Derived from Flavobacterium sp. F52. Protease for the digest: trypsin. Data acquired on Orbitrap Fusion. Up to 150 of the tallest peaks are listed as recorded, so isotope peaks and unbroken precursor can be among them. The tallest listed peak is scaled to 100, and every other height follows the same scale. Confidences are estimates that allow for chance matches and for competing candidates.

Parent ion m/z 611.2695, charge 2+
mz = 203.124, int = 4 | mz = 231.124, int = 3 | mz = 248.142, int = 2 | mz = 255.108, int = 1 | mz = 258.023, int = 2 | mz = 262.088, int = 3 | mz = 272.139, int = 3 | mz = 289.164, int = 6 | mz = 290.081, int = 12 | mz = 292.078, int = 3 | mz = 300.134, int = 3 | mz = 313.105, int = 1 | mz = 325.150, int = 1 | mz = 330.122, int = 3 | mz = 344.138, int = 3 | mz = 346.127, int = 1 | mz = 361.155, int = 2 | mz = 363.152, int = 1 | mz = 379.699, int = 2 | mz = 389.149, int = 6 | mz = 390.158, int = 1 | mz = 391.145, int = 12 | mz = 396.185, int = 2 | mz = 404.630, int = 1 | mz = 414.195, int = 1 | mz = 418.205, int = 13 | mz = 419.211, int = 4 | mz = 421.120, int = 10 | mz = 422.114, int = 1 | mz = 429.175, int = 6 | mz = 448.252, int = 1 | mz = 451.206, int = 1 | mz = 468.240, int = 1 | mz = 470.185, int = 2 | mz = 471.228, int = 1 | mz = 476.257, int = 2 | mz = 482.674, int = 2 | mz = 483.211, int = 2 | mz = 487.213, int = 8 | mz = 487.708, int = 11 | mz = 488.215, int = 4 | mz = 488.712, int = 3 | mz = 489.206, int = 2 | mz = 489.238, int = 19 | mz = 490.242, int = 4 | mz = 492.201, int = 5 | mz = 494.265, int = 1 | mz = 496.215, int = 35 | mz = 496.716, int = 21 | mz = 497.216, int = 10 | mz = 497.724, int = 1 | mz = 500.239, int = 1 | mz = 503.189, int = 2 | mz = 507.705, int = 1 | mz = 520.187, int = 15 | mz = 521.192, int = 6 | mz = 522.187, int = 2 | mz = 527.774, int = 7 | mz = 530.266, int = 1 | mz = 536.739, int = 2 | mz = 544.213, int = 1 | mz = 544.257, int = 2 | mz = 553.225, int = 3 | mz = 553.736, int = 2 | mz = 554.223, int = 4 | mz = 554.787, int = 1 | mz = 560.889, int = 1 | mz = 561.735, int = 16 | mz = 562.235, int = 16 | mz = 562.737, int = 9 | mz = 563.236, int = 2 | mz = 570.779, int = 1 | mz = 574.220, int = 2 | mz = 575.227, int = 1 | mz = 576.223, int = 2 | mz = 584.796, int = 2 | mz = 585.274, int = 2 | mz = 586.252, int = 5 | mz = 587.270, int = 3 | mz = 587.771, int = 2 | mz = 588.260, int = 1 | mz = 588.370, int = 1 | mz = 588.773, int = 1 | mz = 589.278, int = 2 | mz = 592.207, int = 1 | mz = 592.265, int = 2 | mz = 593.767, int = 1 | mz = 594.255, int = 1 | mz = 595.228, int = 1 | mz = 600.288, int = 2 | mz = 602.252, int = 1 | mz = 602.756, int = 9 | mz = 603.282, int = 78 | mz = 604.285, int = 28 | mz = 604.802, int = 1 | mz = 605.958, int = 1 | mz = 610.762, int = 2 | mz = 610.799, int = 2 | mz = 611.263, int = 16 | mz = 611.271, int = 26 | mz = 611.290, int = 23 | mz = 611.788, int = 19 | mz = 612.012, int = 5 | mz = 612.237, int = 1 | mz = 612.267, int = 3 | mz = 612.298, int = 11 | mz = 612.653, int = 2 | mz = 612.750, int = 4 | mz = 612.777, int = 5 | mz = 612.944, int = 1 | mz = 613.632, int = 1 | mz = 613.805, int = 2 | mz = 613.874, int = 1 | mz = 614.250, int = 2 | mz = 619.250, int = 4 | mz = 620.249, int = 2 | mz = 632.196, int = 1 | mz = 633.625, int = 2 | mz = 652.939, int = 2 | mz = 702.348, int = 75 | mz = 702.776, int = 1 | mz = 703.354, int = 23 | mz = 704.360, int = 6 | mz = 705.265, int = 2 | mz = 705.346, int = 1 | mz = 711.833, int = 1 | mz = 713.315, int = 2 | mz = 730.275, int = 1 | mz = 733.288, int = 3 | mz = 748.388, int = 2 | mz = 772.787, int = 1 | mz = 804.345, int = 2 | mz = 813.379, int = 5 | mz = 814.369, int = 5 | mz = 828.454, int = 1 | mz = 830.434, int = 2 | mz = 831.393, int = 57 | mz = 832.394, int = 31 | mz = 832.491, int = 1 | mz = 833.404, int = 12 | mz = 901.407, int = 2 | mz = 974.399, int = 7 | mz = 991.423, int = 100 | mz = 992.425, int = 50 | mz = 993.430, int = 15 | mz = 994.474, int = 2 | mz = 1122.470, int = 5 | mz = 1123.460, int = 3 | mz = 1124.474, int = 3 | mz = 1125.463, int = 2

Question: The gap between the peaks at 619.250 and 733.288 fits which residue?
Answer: The spacing of 114.038 matches asparagine (N), whose residue mass is 114.043.

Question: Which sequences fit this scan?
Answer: VMC(cam)EVNAENR - 0.99

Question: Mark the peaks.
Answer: y2 289.164 | y3 418.205 | y4 489.238 | y5 603.282 | y6 702.348 | y7 831.393 | y8 991.423 | y8²⁺ 496.215 | y9 1122.470 | y9²⁺ 561.735 | b3 391.145 | b4 520.187 | b5 619.250 | b6 733.288 | b7 804.345 | y2-NH3 272.139 | y4-H2O 471.228 | y5-H2O 585.274 | y5-NH3 586.252 | y7-H2O 813.379 | y7-NH3 814.369 | y8-NH3 974.399 | y8-H2O²⁺ 487.213 | y8-NH3²⁺ 487.708 | y9-NH3²⁺ 553.225 | a2 203.124 | a3 363.152 | prec-H2O²⁺ 602.252 | prec-NH3²⁺ 602.756 | prec²⁺ 611.271 | int. C(cam)E 290.081 | int. MC(cam) 292.078 | int. C(cam)EV 389.149 | int. EVNA 414.195 | int. MC(cam)E 421.120 | int. C(cam)EVN 503.189 | y3+i 419.211 | y4+i 490.242 | y8²⁺+i 496.716 | y8²⁺+2i 497.216 | b4+i 521.192 | y9²⁺+i 562.235 | y9²⁺+2i 562.737 | y9²⁺+3i 563.236 | y5+i 604.285 | b5+i 620.249 | y6+i 703.354 | y6+2i 704.360 | y7+i 832.394 | y7+2i 833.404 | y8+i 992.425 | y8+2i 993.430

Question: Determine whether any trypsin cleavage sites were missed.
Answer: No, none.

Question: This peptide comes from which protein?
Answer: Small ribosomal subunit protein uS9 (rpsI, A0A444VUA6, Flavobacterium anhuiense), residues 84 to 93.

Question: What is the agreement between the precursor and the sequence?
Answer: Computed m/z 611.2712, giving -2.7 ppm error.